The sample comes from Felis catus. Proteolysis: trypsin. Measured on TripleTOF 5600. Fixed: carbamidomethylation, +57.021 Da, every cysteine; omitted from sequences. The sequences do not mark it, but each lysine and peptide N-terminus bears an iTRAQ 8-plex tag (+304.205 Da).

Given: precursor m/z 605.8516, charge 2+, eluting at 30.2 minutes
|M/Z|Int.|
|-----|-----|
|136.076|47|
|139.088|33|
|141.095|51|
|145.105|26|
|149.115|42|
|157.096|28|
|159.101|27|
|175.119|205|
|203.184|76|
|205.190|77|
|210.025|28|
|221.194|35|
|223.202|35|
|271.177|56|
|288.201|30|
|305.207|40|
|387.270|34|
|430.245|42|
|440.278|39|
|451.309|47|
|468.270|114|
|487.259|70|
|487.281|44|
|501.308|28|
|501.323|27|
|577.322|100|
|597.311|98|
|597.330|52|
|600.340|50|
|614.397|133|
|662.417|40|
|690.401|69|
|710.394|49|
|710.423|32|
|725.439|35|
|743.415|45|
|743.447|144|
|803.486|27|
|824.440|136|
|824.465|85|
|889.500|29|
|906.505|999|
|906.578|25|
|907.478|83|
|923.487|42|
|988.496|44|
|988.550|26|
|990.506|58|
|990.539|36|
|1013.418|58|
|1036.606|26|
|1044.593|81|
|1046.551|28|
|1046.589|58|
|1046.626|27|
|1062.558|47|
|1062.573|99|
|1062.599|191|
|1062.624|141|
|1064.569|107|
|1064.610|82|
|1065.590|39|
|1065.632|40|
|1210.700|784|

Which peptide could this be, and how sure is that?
{"YEINVLR": 0.99}

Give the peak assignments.
175.12 is y1; 288.20 is y2; 387.27 is y3; 501.31 is y4; 614.40 is y5; 743.45 is y6; 468.27 is b1; 597.31 is b2; 710.39 is b3; 824.44 is b4; 1036.61 is b6; 271.18 is y2-NH3; 725.44 is y6-H2O; 906.51 is b5-NH3; 440.28 is a1; 597.33 is p-NH3++; 1210.70 is p; 136.08 is imm(Y)

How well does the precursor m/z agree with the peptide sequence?
We calculate m/z 605.8585, so the error is -11.4 ppm.

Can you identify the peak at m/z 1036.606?
What appears at m/z 1036.606 is b6, namely the first 6 residues (YEINVL), charge 1+.

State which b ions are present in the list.
b1, b2, b3, b4 and b6.

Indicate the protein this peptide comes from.
CUGBP Elav-like family member 1 (CELF1, A0ABI7Y5U6), residues 123 to 129; number of other genes with the same peptide: 3.